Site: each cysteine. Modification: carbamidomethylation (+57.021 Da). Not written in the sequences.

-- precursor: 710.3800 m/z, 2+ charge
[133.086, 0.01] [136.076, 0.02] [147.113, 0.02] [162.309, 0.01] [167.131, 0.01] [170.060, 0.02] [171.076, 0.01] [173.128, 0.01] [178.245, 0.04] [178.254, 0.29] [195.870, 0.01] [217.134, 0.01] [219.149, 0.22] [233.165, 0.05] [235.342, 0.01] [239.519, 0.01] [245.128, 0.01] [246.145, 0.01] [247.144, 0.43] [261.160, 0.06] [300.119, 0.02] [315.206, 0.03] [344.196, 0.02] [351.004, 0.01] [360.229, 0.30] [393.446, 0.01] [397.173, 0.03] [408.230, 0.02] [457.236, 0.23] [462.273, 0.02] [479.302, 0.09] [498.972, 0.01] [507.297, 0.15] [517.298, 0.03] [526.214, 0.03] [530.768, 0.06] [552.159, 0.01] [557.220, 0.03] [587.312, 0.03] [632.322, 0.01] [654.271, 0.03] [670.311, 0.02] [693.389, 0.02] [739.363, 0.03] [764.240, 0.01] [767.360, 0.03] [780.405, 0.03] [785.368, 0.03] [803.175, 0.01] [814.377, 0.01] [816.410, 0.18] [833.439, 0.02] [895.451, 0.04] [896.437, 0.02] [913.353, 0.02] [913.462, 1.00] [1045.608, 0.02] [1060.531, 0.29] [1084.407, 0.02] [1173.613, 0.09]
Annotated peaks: y1 +K 147.113 | y4 +EQL 517.298 | y5 +D 632.322 | y7 +PS 816.410 | y8 +P 913.462 | y8 2+ 457.236 | y9 +F 1060.531 | y9 2+ 530.768 | y10 +I 1173.613 | y10 2+ 587.312 | b2 +VF 247.144 | b3 +I 360.229 | b4 +F 507.297 | y8-H2O 895.451 | y8-NH3 896.437 | a2 219.149 | a4 479.302 | int FP-CO 217.134 | int FI-CO 233.165 | int FP 245.128 | int FI 261.160 | int PSD 300.119 | int PPSD 397.173 | int FIF 408.230 | int PPSDE 526.214 | int PSDEQ 557.220 | int PPSDEQ 654.271
Top candidate: VFIFPPSDEQLK (very high)
Molecular formula: C68H102N14O19 | Share of listed intensity explained: 80% | Peptide ends: one end was not made by the enzyme

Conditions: The biological material was derived from Homo sapiens. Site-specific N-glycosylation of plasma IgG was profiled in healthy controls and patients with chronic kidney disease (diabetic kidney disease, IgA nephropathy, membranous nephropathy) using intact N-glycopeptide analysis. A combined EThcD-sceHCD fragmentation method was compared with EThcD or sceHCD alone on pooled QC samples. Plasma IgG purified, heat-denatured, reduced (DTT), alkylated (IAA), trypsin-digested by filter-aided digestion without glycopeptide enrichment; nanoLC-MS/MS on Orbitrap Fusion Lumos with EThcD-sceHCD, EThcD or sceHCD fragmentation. The digestion used trypsin. The instrument was Orbitrap Fusion Lumos, and the fragmentation method was HCD.